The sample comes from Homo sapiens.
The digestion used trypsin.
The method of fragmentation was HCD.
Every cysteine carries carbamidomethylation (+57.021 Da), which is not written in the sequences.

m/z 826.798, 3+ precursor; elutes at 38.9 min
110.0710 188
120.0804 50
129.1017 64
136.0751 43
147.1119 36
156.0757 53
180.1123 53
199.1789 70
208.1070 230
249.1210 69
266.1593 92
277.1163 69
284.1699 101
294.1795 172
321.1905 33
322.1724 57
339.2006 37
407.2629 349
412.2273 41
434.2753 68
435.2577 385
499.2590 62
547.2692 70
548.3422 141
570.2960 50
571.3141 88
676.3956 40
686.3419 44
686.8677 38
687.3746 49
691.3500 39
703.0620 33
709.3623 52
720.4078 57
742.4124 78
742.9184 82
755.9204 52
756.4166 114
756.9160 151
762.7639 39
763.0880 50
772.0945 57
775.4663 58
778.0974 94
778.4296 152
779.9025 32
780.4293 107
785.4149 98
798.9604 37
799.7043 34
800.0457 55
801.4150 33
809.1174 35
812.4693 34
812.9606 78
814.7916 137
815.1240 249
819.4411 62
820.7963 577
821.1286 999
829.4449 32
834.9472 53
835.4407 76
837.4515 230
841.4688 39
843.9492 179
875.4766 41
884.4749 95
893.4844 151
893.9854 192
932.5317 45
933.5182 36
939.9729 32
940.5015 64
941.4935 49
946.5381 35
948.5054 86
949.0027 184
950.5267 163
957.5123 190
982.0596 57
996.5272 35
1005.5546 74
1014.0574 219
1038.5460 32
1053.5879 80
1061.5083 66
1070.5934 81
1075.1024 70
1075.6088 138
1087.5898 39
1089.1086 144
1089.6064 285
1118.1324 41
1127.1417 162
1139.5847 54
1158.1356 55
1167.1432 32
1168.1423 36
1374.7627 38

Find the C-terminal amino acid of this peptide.
The residue is lysine (K).

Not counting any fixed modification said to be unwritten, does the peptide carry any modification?
No, none to report.

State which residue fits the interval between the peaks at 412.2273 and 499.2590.
Subtraction gives 87.0317, which matches the residue mass of serine (S) (87.0320).

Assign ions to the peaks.
- y1 +K, 147.1119
- y2 +H, 284.1699
- y4 +GA, 412.2273
- y5 +S, 499.2590
- y6 +A, 570.2960
- y8 +PL, 780.4293
- y9 +G, 837.4515
- y10 +L, 950.5267
- y11 +H, 1087.5898
- y13(2+) +RE, 686.8677
- y16(2+) +SVQ, 843.9492
- y17(2+) +V, 893.4844
- y18(2+) +Q, 957.5123
- y19(2+) +L, 1014.0574
- y20(2+) +L, 1070.5934
- y21(2+) +L, 1127.1417
- b3 +QPL, 339.2006
- y1-H2O, 129.1017
- y2-H2O, 266.1593
- y9-H2O, 819.4411
- y10-H2O, 932.5317
- y16-H2O(2+), 834.9472
- y16-NH3(2+), 835.4407
- y17-H2O(2+), 884.4749
- y18-H2O(2+), 948.5054
- y18-NH3(2+), 949.0027
- y21-H2O(2+), 1118.1324
- y22-NH3(2+), 1167.1432
- b2-H2O, 208.1070
- b3-H2O, 321.1905
- b3-NH3, 322.1724
- b4-H2O, 434.2753
- b4-NH3, 435.2577
- b5-NH3, 548.3422
- b6-NH3, 676.3956
- b7-NH3, 775.4663
- b12-NH3, 1374.7627
- b13-H2O(2+), 755.9204
- b13-NH3(2+), 756.4166
- b14-H2O(2+), 812.4693
- b14-NH3(2+), 812.9606
- b15-NH3(2+), 841.4688
- b17-NH3(2+), 946.5381
- b18-NH3(2+), 982.0596
- b20-H2O(2+), 1053.5879
- b21-H2O(2+), 1089.1086
- b21-NH3(2+), 1089.6064
- b22-NH3(2+), 1158.1356
- precursor-H2O(3+), 820.7963
- precursor-NH3(3+), 821.1286
- immonium H, 110.0710
- y13(2+) 13C, 687.3746
- b13-NH3(2+) 13C, 756.9160
- y17(2+) 13C, 893.9854

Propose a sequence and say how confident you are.
QPLLLQVSVQREHLGPLASGAHK
Conf.: 99%
Other contenders: none close